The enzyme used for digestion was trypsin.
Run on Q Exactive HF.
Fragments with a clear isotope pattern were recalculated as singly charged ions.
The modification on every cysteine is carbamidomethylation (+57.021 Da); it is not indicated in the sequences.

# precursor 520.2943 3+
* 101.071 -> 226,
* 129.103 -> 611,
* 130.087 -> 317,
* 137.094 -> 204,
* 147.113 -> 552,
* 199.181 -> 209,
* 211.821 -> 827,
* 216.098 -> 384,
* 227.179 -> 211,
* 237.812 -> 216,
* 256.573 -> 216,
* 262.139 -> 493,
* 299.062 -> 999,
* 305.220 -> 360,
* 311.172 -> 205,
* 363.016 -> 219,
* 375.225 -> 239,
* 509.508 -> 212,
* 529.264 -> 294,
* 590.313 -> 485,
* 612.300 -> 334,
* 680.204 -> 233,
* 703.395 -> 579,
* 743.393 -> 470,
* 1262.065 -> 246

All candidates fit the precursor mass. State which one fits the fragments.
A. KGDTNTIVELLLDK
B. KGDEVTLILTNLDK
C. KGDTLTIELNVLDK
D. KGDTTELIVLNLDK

B.

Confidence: 99%
Assigned peaks: {"y1-H2O": 129.103, "y6": 703.395, "y1": 147.113, "y2": 262.139, "y5": 590.313, "b7": 743.393, "TN internal": 216.098, "b6-H2O": 612.300, "y1-NH3": 130.087, "b5": 529.264, "y3": 375.225}